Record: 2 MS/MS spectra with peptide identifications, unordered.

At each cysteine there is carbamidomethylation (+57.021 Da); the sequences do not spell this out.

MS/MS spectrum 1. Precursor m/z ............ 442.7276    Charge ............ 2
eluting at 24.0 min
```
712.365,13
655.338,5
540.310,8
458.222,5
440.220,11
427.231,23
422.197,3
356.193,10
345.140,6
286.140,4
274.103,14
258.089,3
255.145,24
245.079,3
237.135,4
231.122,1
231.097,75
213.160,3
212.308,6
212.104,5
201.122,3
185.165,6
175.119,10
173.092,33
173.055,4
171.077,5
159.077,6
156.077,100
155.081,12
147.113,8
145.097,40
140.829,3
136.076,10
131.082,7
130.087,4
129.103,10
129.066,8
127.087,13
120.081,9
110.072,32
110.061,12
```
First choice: ATGDIATVH
Estimated confidence: high, 99%
Intensity explained: 66%; Neutral mass: 883.441 Da; Order not fixed by the main ion series: A1-T2
Peak identities: 110.072 [H immonium] | 131.082 [TG-28 internal] | 145.097 [a2] | 155.081 [b2-18] | 156.077 [y1] | 159.077 [TG internal] | 173.055 [GD internal] | 173.092 [b2] | 201.122 [TV internal] | 212.104 [b3-18] | 237.135 [y2-18] | 255.145 [y2] | 274.103 [TGD internal] | 286.140 [GDI internal] | 345.140 [b4] | 356.193 [y3] | 427.231 [y4] | 440.220 [b5-18] | 458.222 [b5] | 540.310 [y5] | 655.338 [y6] | 712.365 [y7]

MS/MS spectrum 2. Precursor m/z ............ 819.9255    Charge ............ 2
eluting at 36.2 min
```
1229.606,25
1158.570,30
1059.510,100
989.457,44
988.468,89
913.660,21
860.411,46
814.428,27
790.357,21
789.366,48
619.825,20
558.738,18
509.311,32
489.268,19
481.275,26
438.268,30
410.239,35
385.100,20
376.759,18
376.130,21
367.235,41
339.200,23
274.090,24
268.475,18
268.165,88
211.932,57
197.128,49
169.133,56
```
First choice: AAAPVAVAGAAGGADAAAEK
Estimated confidence: fairly high, 90%
Intensity explained: 57%; Neutral mass: 1637.836 Da; Order not fixed by the main ion series: A1-V5, G9-A10, G12-D15, A16-K20
Peak identities: 268.165 [APV internal] | 339.200 [AAPV internal] | 367.235 [PVAV internal] | 410.239 [b5] | 438.268 [PVAVA internal] | 481.275 [b6] | 489.268 [y5] | 789.366 [y9] | 860.411 [y10] | 988.468 [y12] | 1059.510 [y13] | 1158.570 [y14] | 1229.606 [y15]

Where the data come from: The study compares protein extraction methods for metaproteomics of reclaimed water biofilms. Six methods (B-PER, RIPA, PreOmics, SDS, AllPrep, Urea) were tested on a mixed culture of four bacteria, and the best four were then applied to non-chlorinated and chlorinated treated wastewater effluent biofilms. The digestion used trypsin. Spectra from Q Exactive HF.